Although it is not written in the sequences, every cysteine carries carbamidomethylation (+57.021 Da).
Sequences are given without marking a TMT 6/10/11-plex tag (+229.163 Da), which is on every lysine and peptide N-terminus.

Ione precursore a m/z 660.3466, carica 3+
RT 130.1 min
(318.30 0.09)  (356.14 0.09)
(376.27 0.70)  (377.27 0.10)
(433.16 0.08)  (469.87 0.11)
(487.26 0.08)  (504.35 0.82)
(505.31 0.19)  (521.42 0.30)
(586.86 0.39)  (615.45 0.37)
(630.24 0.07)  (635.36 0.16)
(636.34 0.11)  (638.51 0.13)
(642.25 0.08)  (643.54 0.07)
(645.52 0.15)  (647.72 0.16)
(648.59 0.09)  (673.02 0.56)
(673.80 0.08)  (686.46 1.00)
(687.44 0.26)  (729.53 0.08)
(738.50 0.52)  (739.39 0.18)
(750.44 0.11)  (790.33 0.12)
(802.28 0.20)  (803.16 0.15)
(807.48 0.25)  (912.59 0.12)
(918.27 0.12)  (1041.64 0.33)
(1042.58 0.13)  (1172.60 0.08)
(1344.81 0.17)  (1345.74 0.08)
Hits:
- LETLPEEMGDMQK, probability 0.99
Error: +1.1 ppm
Matched intensity: 84%
Backbone bonds with an ion: 8 of 12
Organism: Homo sapiens
Precursor neutral mass: 1978.018 Da
Peaks accounted for: b4 = 686.46, y2 = 504.35, y1 = 376.27, b10++ = 673.02, b11++ = 738.50, b8++ = 586.86, b9++ = 615.45, b7 = 1041.64, b7++ = 521.42, b4 isotope = 687.44, y5 = 807.48, b12++ = 802.28, y2 isotope = 505.31, b10 = 1344.81, y3 = 635.36, y9++ = 647.72, y9-H2O++ = 638.51, b7 isotope = 1042.58, b6 = 912.59, y6++ = 469.87, y4 = 750.44, y1 isotope = 377.27, y3++ = 318.30, b8 = 1172.60, y2-NH3 = 487.26, b10 isotope = 1345.74, b11-H2O++ = 729.53

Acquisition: Sample organism: Homo sapiens. Digestion of the proteins employed trypsin. Peptides were fragmented with CID and the spectra were recorded on Orbitrap Fusion. Fragments were measured at unit resolution, so match them within 0.5 m/z.